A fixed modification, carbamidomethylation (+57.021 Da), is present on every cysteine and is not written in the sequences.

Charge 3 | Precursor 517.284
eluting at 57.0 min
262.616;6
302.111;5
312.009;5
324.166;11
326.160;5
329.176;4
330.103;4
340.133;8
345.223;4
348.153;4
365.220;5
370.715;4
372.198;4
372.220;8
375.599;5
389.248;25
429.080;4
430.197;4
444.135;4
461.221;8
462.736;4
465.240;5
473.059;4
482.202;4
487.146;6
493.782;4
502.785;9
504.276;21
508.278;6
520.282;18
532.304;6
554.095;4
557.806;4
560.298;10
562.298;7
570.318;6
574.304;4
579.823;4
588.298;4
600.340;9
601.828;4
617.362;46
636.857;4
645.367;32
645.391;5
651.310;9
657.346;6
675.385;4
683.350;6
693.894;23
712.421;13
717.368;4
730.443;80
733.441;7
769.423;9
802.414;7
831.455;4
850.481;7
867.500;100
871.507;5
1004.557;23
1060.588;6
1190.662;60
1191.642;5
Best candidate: YPVSVHHLLDTLR (firm, 99%)
Modified residues: none | Molecular formula: C71H112N20O19 | Share of listed intensity explained: 68% | Bonds covered: 9 of 12 | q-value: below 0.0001 | Protein match: Vitellogenin 3, phosvitinless isoform X1 (vtg3, A0A1S3T3I9) | Location: 1032-1044
Peak assignments: 324.17 internal-SVH | 372.22 y3-NH3 | 389.25 y3 | 461.22 internal-SVHH | 493.78 y8-H2O²⁺ | 502.79 y8²⁺ | 504.28 y4 | 520.28 internal-PVSVH | 600.34 y5-NH3 | 617.36 y5 | 636.86 y11-NH3²⁺ | 645.37 y11²⁺ | 657.35 internal-PVSVHH | 683.35 b6 | 693.89 y12²⁺ | 730.44 y6 | 850.48 y7-NH3 | 867.50 y7 | 1004.56 y8 | 1190.66 y10

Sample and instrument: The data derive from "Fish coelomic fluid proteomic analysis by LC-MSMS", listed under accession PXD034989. Proteins were cut into peptides with trypsin. Instrument for these spectra: timsTOF Pro.